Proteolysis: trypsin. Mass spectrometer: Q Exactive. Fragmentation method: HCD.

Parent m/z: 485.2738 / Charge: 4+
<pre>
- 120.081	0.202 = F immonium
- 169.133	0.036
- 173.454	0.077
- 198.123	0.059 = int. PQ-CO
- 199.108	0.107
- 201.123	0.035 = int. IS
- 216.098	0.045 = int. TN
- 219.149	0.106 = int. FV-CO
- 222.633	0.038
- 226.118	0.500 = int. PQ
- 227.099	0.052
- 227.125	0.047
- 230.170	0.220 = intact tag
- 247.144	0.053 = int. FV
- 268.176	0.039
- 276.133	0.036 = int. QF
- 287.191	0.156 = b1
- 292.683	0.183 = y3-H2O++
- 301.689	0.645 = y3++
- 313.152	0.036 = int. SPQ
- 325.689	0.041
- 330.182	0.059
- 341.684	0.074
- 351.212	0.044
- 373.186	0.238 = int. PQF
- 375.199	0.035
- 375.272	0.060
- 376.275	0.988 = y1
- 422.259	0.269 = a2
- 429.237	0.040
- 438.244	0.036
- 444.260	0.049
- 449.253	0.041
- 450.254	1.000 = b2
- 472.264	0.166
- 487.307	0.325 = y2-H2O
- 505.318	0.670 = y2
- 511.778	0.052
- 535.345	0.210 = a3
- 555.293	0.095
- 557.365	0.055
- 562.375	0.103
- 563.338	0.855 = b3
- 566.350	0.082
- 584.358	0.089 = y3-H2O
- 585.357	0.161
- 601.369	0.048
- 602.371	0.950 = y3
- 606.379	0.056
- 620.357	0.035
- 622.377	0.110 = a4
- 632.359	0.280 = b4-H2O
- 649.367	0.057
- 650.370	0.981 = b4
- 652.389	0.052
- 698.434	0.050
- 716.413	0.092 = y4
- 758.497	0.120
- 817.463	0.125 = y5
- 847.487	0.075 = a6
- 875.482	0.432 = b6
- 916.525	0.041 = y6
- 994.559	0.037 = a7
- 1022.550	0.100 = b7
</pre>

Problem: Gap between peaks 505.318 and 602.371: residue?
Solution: Taking the difference yields 97.053, in agreement with proline (P), residue mass 97.053.

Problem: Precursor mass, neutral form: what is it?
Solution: It comes to 1937.066 Da, via (m/z − 1.00728) × 4.

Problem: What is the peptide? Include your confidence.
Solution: (tmt)-GYISPQFVTNPEK(tmt) [0.99]
Apparently also in the isolation window: (tmt)-AGNLIPVSVK(tmt) [z=3] - y3 562.38, b4 585.36, b5 698.43, y5 758.50